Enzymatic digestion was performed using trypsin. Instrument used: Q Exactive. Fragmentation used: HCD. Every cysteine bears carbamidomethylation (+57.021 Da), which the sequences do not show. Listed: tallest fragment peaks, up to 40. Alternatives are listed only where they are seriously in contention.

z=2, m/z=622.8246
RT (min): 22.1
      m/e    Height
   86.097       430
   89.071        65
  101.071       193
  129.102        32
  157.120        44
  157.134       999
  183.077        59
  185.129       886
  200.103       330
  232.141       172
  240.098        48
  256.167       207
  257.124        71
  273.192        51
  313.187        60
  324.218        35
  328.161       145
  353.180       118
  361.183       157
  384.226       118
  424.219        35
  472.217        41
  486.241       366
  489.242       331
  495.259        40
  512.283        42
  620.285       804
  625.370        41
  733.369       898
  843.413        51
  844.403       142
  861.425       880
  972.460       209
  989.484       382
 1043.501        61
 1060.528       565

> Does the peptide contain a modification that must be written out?
No, nothing to report.

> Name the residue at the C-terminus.
G = glycine.

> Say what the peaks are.
86.10 [L/I immonium], 101.07 [Q immonium], 157.13 [a2], 185.13 [b2], 200.10 [AQ internal], 232.14 [y2], 256.17 [b3], 257.12 [QQ internal], 313.19 [LAQ internal], 328.16 [AQQ internal], 361.18 [y3], 384.23 [b4], 472.22 [y4-NH3], 486.24 [y8-H2O²⁺], 489.24 [y4], 495.26 [b5-NH3], 512.28 [b5], 620.29 [y5], 625.37 [b6], 733.37 [y6], 843.41 [y7-H2O], 844.40 [y7-NH3], 861.43 [y7], 972.46 [y8-NH3], 989.48 [y8], 1043.50 [y9-NH3], 1060.53 [y9]

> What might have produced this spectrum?
ALAQQLMQERG (firm, 99%)

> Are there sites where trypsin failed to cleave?
1 found, after R10.

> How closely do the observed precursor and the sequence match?
+0.3 ppm, based on a calculated m/z of 622.8244.

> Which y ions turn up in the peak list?
y2, y3, y4, y5, y6, y7, y8 and y9.